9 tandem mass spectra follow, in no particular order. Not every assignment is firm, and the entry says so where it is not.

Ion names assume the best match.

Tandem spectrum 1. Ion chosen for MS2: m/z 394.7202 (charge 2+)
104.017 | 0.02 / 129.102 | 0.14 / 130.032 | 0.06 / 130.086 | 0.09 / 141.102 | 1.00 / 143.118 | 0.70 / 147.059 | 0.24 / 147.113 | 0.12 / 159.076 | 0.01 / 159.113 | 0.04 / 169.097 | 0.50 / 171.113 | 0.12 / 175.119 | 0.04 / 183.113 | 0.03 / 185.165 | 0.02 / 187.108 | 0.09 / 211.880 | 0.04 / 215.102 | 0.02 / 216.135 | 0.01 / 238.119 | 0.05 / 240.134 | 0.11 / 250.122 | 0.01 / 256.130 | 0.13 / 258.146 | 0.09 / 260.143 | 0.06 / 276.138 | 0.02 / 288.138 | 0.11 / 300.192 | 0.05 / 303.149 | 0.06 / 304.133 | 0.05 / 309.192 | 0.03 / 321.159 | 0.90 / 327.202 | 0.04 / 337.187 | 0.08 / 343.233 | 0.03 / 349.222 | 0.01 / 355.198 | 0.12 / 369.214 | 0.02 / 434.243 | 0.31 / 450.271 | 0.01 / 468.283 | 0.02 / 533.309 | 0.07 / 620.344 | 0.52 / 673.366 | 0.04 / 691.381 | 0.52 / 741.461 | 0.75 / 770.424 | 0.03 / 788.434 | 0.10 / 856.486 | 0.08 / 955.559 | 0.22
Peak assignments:
- 147.113: y1
- 321.159: y2
- 434.243: y3
- 533.309: y4
- 620.344: y5
- 691.381: y6
- 169.097: b2
- 256.130: b3
- 355.198: b4
- 468.283: b5
- 129.102: y1-H2O
- 130.086: y1-NH3
- 303.149: y2-H2O
- 304.133: y2-NH3
- 673.366: y6-H2O
- 238.119: b3-H2O
- 337.187: b4-H2O
- 450.271: b5-H2O
- 141.102: a2
- 327.202: a4
- 788.434: precursor
- 159.076: internal AS
- 159.113: internal SV-CO
- 187.108: internal SV
- 240.134: internal ASV-H2O
- 258.146: internal ASV
- 260.143: internal IC[+71.0371]-CO
- 288.138: internal IC[+71.0371]
- 300.192: internal SVI
Top candidate: PASVIC[+71.0371]K
Reliability: 90%
Protein's organism: Bacillus subtilis
Neutral mass: 787.426 Da

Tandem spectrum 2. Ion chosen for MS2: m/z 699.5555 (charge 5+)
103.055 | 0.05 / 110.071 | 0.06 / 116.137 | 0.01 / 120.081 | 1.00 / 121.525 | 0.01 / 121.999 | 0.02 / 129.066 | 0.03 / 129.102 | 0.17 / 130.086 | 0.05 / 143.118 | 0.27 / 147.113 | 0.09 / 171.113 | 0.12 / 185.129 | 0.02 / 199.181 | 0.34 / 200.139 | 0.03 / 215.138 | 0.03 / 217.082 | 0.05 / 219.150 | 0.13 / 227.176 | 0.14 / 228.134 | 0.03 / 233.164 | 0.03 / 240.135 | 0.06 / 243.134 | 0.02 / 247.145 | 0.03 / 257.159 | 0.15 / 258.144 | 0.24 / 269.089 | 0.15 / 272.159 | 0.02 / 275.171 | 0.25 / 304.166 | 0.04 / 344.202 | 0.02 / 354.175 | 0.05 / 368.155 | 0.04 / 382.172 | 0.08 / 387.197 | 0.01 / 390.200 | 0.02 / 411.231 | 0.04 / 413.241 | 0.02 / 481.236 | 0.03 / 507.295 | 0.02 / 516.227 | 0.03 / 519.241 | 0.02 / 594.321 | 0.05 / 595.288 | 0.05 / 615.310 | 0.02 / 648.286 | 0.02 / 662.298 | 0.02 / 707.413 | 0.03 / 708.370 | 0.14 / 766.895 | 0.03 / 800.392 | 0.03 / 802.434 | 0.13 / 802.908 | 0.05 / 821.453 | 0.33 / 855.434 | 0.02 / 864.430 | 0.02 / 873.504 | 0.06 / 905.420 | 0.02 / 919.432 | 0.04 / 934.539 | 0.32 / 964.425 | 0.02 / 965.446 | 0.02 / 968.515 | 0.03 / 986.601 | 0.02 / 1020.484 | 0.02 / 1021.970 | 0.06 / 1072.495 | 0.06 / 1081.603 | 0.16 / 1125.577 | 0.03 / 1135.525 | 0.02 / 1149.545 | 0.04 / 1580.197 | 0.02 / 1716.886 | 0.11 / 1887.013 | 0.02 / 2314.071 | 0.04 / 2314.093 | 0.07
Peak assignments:
- 147.113: y1
- 275.171: y2
- 390.200: y3
- 519.241: y4
- 648.286: y5
- 919.432: y7
- 1149.545: y9
- 800.392: y13^2
- 864.430: y14^2
- 1021.970: y17^2
- 1072.495: y18^2
- 2314.093: y20
- 227.176: b2
- 594.321: b5
- 707.413: b6
- 821.453: b7
- 411.231: b7^2
- 934.539: b8
- 1081.603: b9
- 129.102: y1-H2O
- 130.086: y1-NH3
- 257.159: y2-H2O
- 258.144: y2-NH3
- 199.181: a2
- 143.118: internal GL-CO
- 171.113: internal GL
- 200.139: internal LN-CO
- 215.138: internal LT
- 217.082: internal TD
- 219.150: internal FV-CO
- 228.134: internal LN
- 243.134: internal EI
- 247.145: internal FV
- 272.159: internal E(me)K
- 304.166: internal FVG
- 344.202: internal IMV
- 368.155: internal TEH
- 110.071: imm H
- 120.081: imm F
Top candidate: ILTEHLNIFVGLTDEAQHAEIMVE(me)KEEDQK
Reliability: 30%
Next best: ILTEHLNIFVGLTDEAQHAEIMVEKE(me)EDQK, probability 30%; ILTEHLNIFVGLTDEAQHAE(me)IMVEKEEDQK, probability 20%
Neutral mass: 3492.741 Da

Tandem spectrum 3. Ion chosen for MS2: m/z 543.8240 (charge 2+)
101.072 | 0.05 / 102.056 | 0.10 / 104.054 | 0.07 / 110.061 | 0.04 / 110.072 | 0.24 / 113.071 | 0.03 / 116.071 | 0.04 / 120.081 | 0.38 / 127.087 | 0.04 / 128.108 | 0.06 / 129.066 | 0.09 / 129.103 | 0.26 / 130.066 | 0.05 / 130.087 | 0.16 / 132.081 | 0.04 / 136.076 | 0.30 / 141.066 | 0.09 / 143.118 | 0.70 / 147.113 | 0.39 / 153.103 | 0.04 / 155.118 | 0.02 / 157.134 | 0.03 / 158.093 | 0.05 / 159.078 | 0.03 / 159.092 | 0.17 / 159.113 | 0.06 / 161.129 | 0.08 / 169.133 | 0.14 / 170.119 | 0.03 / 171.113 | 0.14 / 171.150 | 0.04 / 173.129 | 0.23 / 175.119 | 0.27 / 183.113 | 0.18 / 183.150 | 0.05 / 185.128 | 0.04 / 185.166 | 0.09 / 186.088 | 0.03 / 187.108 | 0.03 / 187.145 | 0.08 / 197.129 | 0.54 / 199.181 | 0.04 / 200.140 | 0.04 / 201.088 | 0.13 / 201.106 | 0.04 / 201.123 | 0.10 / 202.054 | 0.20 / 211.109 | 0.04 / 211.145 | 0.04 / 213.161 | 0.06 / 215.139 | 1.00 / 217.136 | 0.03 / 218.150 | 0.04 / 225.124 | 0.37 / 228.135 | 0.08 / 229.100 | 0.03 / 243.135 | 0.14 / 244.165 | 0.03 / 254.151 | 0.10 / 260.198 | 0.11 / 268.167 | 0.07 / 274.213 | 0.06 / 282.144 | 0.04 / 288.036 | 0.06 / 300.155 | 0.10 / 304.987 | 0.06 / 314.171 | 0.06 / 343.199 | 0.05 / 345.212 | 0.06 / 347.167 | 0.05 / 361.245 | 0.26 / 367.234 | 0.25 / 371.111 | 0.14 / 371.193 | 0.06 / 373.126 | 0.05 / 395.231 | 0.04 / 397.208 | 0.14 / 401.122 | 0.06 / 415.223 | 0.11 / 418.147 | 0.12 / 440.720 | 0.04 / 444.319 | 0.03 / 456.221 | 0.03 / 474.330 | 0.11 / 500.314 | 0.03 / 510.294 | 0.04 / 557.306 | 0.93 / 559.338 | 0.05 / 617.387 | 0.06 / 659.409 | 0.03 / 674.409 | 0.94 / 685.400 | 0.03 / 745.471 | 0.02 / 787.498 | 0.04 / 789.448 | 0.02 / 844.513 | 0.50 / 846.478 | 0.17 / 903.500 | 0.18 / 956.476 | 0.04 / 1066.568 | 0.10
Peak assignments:
- 147.113: y1
- 260.198: y2
- 361.245: y3
- 474.330: y4
- 617.387: y5
- 674.409: y6
- 787.498: y7
- 844.513: y8
- 243.135: b2
- 300.155: b3
- 129.103: y1-H2O
- 130.087: y1-NH3
- 225.124: b2-H2O
- 282.144: b3-H2O
- 395.231: b4-H2O
- 102.056: a1
- 215.139: a2
- 228.135: internal GIG
- 314.171: internal IGE(me)
- 371.193: internal GIGE(me)
- 415.223: internal GE(me)IT
Top candidate: ELGIGE(me)ITLK
Reliability: 90%
Precursor mass error: +0.2 ppm
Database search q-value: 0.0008
Protein's organism: Bacillus subtilis
Neutral mass: 1085.633 Da

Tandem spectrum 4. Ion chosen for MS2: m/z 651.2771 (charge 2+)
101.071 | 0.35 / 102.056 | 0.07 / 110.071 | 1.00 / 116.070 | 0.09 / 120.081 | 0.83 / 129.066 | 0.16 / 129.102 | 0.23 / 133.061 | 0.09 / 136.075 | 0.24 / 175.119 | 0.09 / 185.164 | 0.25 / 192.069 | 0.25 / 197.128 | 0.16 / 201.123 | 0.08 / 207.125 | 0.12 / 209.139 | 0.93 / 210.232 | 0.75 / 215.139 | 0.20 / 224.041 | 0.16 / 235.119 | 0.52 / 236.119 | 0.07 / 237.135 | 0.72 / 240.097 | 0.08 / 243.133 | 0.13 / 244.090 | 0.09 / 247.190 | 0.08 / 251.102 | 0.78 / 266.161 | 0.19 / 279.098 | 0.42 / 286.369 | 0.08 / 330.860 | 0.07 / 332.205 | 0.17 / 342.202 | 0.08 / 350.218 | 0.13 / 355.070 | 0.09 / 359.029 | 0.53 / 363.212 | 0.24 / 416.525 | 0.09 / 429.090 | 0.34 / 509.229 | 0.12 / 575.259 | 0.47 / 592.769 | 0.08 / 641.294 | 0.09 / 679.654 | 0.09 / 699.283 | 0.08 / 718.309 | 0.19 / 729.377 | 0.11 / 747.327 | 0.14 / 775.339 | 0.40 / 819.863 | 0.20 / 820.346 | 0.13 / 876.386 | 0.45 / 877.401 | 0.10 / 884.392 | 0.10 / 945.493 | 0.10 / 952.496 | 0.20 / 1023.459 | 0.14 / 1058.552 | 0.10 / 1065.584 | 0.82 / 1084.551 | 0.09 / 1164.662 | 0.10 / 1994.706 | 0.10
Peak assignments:
- 175.119: y1
- 575.259: y4
- 775.339: y6
- 876.386: y7
- 1023.459: y8
- 279.098: b2
- 251.102: a2
- 120.081: imm F
- 136.075: imm Y
Top candidate: DYFTGE[+14.0157]PC[+71.0371]ER
Reliability: 40%
Neutral mass: 1300.540 Da

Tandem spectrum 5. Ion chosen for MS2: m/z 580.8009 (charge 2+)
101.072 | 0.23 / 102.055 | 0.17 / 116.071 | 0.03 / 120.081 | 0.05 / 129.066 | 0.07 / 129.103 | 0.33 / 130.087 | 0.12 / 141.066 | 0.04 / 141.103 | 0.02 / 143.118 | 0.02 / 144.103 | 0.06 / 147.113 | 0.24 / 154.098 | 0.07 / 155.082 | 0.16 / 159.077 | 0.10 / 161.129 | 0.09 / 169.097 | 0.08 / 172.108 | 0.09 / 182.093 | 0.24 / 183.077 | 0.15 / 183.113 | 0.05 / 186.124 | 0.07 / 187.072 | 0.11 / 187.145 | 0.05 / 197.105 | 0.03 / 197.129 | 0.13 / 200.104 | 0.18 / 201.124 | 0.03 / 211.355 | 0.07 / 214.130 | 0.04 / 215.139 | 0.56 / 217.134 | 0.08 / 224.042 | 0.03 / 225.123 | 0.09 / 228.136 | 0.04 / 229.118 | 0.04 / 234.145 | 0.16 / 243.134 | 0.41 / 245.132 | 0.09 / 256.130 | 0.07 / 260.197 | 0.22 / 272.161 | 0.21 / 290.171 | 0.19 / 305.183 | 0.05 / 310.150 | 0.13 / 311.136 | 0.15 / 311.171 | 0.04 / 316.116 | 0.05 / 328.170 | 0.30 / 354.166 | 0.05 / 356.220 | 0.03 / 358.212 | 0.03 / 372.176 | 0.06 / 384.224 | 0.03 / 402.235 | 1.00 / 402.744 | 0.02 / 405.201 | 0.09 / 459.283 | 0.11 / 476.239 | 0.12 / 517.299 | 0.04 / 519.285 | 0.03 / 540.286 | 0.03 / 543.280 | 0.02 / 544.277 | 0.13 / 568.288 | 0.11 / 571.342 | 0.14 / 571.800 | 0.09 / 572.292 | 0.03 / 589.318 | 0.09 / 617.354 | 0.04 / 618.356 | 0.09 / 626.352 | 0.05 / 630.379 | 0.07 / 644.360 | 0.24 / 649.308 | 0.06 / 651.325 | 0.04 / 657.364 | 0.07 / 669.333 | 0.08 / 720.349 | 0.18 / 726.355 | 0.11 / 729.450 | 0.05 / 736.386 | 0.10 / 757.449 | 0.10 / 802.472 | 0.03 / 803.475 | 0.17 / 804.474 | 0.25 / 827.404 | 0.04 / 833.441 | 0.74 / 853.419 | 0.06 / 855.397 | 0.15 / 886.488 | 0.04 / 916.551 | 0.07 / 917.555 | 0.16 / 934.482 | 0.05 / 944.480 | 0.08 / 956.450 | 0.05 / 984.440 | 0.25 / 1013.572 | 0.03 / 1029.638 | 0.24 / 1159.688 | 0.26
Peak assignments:
- 147.113: y1
- 290.171: y2
- 405.201: y3
- 476.239: y4
- 589.318: y5
- 736.386: y6
- 833.441: y7
- 200.104: b2
- 572.292: b5
- 129.103: y1-H2O
- 130.087: y1-NH3
- 272.161: y2-H2O
- 944.480: y8-NH3
- 182.093: b2-H2O
- 183.077: b2-NH3
- 310.150: b3-H2O
- 311.136: b3-NH3
- 853.419: b8-H2O
- 101.072: a1
- 172.108: a2
- 571.800: precursor-H2O^2
- 358.212: internal PFL
- 544.277: internal PFLAD
- 120.081: imm F
Top candidate: QAQPFLADE(me)K
Reliability: 90%
Precursor mass error: -0.1 ppm
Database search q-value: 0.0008
Protein's organism: Bacillus subtilis
Neutral mass: 1159.587 Da

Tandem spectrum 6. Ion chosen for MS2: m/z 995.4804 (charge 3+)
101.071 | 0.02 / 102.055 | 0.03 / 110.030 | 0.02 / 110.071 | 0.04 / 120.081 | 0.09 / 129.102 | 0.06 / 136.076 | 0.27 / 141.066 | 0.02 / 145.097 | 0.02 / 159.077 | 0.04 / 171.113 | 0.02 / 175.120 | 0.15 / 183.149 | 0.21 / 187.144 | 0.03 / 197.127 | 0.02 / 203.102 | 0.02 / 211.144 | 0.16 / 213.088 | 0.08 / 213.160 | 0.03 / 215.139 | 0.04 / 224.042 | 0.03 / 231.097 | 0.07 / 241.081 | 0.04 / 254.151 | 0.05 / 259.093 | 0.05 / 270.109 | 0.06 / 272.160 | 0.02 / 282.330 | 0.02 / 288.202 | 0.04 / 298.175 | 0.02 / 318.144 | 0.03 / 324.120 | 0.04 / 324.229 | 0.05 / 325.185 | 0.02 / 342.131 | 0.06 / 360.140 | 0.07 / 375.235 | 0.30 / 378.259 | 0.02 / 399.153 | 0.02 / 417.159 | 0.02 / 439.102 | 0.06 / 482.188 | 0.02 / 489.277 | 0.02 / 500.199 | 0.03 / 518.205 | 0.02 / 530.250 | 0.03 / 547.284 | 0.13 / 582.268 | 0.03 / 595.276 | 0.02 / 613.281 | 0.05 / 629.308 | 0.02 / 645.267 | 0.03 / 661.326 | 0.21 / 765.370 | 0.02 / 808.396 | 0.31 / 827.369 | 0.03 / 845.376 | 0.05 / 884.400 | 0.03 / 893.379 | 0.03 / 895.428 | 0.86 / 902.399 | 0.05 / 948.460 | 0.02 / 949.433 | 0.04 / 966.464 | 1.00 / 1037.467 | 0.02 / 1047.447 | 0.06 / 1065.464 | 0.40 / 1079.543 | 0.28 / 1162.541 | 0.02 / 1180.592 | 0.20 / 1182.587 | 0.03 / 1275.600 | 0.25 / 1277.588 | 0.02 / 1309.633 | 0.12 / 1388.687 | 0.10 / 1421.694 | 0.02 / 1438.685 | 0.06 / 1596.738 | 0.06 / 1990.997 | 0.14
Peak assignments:
- 175.120: y1
- 288.202: y2
- 375.235: y3
- 547.284: y5
- 661.326: y6
- 808.396: y7
- 895.428: y8
- 966.464: y9
- 1079.543: y10
- 1180.592: y11
- 1309.633: y12
- 1438.685: y13
- 1596.738: y15
- 645.267: b6
- 845.376: b8
- 902.399: b9
- 1065.464: b10
- 1275.600: b12
- 1388.687: b13
- 1162.541: b22^2
- 530.250: y5-NH3
- 948.460: y9-H2O
- 949.433: y9-NH3
- 318.144: b3-H2O
- 827.369: b8-H2O
- 884.400: b9-H2O
- 1047.447: b10-H2O
- 629.308: b12-H2O^2
- 765.370: b15-NH3^2
- 145.097: a2
- 1037.467: a10
- 141.066: internal GT-H2O
- 159.077: internal GT
- 171.113: internal LG
- 183.149: internal PI-CO
- 187.144: internal TL-CO
- 197.127: internal TL-H2O
- 203.102: internal TE-CO
- 211.144: internal PI
- 213.088: internal TE-H2O
- 215.139: internal TL
- 231.097: internal TE
- 241.081: internal EE-H2O
- 254.151: internal LGT-H2O
- 259.093: internal EE
- 272.160: internal LGT
- 324.229: internal PIL
- 342.131: internal TEE-H2O
- 360.140: internal TEE
- 417.159: internal GTEE
- 102.055: imm E
- 110.071: imm H
- 120.081: imm F
- 136.076: imm Y
Top candidate: ATYGN(deam)HSLGYPILGTEETLASFNGDSLR
Reliability: 95%
Precursor mass error: -0.2 ppm
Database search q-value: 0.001
Protein's organism: Bacillus subtilis
Neutral mass: 2983.419 Da

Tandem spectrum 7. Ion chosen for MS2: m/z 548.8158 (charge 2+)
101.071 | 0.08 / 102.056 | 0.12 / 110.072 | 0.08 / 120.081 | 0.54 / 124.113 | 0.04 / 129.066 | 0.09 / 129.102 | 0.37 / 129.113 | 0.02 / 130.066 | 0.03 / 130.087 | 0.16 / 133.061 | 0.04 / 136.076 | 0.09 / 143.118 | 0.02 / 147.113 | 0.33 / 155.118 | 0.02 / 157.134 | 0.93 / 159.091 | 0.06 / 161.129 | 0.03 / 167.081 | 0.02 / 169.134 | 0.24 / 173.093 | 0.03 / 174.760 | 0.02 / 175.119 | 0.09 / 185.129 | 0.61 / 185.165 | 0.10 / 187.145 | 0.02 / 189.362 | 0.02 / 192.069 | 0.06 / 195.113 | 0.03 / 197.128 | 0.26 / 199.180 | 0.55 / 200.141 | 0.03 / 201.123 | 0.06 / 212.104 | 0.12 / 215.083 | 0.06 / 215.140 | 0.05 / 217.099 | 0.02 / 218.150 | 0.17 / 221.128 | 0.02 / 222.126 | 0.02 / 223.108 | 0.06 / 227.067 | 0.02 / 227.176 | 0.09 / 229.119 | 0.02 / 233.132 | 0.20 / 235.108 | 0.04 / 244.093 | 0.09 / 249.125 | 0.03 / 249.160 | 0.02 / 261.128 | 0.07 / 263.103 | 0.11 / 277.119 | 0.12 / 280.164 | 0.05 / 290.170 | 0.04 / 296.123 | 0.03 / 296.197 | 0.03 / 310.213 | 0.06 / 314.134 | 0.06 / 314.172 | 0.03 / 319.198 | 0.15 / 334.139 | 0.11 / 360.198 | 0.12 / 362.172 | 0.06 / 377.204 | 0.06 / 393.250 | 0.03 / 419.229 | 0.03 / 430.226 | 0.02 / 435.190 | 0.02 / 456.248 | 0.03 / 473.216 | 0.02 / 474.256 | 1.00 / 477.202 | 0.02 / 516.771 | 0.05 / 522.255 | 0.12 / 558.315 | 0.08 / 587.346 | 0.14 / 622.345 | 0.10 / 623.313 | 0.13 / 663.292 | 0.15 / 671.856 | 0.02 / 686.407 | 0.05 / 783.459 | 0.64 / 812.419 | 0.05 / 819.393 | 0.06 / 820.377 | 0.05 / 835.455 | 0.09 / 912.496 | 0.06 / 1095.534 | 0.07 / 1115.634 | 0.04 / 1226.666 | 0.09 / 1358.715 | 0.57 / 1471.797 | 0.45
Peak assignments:
- 147.113: y1
- 290.170: y2
- 377.204: y3
- 474.256: y4
- 587.346: y5
- 686.407: y6
- 783.459: y7
- 912.496: y8
- 185.129: b2
- 314.172: b3
- 129.102: y1-H2O
- 130.087: y1-NH3
- 456.248: y4-H2O
- 157.134: a2
- 310.213: internal PVI
- 102.056: imm E
Top candidate: ALEPVIPSE(me)K
Reliability: 90%
Precursor mass error: -0.5 ppm
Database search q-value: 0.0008
Protein's organism: Bacillus subtilis
Neutral mass: 1095.617 Da

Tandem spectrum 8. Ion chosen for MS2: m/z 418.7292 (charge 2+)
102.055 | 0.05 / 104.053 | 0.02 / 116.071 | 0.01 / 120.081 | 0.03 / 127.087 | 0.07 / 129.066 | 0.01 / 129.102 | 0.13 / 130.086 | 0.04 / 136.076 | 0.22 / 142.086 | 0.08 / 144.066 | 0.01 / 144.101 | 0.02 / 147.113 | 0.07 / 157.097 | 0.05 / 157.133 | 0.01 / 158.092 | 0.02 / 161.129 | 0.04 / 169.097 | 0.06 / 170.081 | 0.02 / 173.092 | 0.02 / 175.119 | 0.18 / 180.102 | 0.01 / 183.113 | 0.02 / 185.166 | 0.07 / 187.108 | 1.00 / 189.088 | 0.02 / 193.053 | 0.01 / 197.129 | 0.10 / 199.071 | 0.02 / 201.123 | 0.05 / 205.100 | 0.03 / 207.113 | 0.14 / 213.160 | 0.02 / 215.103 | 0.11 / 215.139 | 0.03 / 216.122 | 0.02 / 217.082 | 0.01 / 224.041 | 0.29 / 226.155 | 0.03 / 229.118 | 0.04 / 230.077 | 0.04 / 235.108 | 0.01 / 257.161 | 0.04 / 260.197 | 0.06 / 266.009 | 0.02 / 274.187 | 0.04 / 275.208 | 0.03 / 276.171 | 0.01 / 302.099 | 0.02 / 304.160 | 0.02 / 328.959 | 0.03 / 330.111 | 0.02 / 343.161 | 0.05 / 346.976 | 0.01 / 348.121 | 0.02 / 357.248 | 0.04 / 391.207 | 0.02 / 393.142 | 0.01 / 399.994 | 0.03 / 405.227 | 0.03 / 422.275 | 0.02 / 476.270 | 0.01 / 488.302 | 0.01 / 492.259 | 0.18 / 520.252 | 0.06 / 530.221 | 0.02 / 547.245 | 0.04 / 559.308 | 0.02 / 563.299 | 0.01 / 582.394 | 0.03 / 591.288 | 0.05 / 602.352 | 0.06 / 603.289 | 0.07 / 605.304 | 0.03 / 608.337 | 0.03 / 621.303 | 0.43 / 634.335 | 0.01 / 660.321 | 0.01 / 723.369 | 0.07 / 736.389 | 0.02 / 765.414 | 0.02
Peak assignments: no ion series assigned
Top candidate: unassigned
Neutral mass: 835.444 Da

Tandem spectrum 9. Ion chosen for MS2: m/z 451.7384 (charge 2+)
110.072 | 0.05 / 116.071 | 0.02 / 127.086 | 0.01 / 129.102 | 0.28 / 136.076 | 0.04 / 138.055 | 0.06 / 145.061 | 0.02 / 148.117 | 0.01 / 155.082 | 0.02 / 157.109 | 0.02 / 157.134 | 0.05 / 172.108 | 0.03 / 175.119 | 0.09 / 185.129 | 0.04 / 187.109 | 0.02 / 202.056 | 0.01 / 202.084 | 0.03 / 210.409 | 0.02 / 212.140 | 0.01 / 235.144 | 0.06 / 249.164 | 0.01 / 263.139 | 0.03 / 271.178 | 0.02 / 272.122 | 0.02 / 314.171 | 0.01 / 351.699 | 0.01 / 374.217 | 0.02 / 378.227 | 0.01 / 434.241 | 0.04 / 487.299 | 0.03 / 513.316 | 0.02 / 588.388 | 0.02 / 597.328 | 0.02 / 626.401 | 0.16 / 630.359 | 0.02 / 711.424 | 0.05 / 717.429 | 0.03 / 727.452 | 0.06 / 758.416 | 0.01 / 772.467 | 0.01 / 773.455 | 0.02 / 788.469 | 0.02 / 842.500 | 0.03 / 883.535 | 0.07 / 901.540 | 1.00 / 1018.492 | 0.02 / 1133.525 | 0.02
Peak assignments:
- 175.119: y1
- 374.217: y3
- 487.299: y4
- 630.359: y5
- 758.416: y7
- 145.061: b2
- 202.084: b3
- 157.109: y1-H2O
Top candidate: SGGAE(me)LAQR
Reliability: 40%
Neutral mass: 901.462 Da

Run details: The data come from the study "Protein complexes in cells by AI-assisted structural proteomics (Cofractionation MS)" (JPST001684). Source organism: Bacillus subtilis subsp. subtilis str. 168. Proteins were digested with trypsin. The spectra were recorded on Q Exactive.